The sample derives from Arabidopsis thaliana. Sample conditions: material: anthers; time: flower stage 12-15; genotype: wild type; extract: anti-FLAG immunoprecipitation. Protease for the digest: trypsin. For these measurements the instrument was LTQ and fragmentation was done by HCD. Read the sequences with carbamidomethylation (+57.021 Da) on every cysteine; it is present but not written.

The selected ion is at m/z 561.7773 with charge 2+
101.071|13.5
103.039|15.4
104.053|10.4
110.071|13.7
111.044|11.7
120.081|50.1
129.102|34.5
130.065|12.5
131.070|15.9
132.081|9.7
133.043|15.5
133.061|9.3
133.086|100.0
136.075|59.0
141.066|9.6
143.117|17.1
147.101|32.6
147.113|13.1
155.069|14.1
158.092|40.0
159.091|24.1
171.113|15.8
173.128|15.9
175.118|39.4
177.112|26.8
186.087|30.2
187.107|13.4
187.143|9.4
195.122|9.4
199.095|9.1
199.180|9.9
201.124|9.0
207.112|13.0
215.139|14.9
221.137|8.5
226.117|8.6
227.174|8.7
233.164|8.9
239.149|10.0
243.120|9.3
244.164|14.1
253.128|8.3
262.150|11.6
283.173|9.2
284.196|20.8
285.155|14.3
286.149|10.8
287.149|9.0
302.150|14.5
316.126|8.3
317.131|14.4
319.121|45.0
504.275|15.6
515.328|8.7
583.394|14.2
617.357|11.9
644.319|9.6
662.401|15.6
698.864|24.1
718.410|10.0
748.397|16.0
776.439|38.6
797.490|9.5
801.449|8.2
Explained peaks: 120.081: immonium F | 133.043: a1 | 158.092: y1-NH3 | 159.091: immonium W | 175.118: y1 | 319.121: a2 | 515.328: y4 | 662.401: y5 | 776.439: y6
Putative peptide: CWNFNLIR - 98%
PTMs: only the fixed ones
Calculated mass: 1121.5440 Da
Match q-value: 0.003
Specificity: one end was not made by the enzyme